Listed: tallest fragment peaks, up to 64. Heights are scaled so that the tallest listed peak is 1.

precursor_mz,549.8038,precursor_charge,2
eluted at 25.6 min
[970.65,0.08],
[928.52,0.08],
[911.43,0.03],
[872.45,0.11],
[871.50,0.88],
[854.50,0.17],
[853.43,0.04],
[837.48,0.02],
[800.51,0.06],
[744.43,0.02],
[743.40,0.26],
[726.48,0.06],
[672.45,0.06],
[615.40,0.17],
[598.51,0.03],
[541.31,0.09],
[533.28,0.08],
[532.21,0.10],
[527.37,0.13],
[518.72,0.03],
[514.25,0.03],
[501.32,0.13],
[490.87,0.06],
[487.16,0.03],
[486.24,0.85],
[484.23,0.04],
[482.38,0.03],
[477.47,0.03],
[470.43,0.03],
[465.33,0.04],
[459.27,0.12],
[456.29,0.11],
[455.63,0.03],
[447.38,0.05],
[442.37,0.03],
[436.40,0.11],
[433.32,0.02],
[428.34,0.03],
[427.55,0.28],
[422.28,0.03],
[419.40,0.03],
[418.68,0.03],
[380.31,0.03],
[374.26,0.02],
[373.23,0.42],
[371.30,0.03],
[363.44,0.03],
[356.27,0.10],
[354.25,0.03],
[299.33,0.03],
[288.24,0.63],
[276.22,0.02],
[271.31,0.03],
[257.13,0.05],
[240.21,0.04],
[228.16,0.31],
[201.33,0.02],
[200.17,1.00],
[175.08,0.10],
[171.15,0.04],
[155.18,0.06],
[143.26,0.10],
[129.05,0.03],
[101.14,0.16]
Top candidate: [Carbamidomethyl]-AVQQNKPTR [85%]
Formula: C45H79N17O15
Precursor mass error: -1.0 ppm
Bond coverage: 8 of 8
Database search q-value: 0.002
Order not fixed by the main ion series: none
Identified fragments: 101.14 is a1, 129.05 is b1, 175.08 is y1, 200.17 is a2, 228.16 is b2, 276.22 is y2, 356.27 is b3, 373.23 is y3, 374.26 is y3 isotope, 436.40 is y7++, 456.29 is a4, 484.23 is b4, 486.24 is y8++, 501.32 is y4, 615.40 is y5, 743.40 is y6, 744.43 is y6 isotope, 853.43 is y7-H2O, 854.50 is y7-NH3, 871.50 is y7, 872.45 is y7 isotope, 970.65 is y8

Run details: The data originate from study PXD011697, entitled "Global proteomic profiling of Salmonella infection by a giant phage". The sample: organism: Salmonella enterica serovar Typhimurium; material: cells; medium: M9CA medium with glucose. Proteins were digested with trypsin. Tandem mass spectra were obtained on Orbitrap Fusion Lumos. Low-resolution MS/MS; allow 0.5 m/z on fragment masses.